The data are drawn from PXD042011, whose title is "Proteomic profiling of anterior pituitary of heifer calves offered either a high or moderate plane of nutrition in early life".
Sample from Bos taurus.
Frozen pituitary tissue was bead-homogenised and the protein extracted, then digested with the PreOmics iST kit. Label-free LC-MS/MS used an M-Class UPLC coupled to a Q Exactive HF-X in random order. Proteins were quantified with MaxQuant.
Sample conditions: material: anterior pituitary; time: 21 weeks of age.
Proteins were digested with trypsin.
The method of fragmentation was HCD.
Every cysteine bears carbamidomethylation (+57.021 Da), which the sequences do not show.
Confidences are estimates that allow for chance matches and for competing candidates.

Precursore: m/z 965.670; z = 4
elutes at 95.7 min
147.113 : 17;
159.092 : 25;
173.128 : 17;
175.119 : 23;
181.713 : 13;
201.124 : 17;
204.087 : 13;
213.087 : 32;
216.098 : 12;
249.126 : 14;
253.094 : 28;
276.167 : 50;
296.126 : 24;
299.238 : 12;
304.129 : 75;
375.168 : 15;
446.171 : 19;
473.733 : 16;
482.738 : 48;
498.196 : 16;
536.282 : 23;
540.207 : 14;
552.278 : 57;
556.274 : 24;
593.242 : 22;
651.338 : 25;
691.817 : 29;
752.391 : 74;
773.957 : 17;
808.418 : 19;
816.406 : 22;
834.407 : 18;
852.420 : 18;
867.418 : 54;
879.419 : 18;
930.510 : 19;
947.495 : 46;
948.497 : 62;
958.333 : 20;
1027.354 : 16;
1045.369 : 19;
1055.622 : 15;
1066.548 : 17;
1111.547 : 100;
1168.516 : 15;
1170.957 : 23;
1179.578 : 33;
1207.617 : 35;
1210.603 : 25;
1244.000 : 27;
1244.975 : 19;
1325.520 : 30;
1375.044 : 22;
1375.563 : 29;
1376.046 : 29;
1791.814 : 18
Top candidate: HDGTESSEDSFSFTVTDGSHTDFYVFPDTVFETR (confidence 90%)
Mods: none
Molecular formula: C170H235N41O63
Calculated monoisotopic mass: 3858.6445 Da
Share of listed intensity explained: 48%
Bonds covered: 14 of 33
From protein: FRAS1-related extracellular matrix protein 2 (FREM2, F1MFH3)
Location: 1606-1639
Observed mass: 3858.651 Da
Stretches of unproven order: H1-D2, G3-E5, S6-D9, F11-F23, F31-E32
Fragment annotation:
1111.547 → y9
752.391 → y6
552.278 → y4
867.418 → y7
276.167 → y2
482.738 → y8++
213.087 → int. PD
1325.520 → b24++
253.094 → b2
1244.000 → b23++
651.338 → y5
1210.603 → y10
556.274 → y9++
175.119 → y1
1375.044 → b25++
958.333 → b9
1045.369 → b10
173.128 → int. TV-CO
201.124 → int. TV
1027.354 → b10-H2O
473.733 → y8-H2O++
540.207 → b5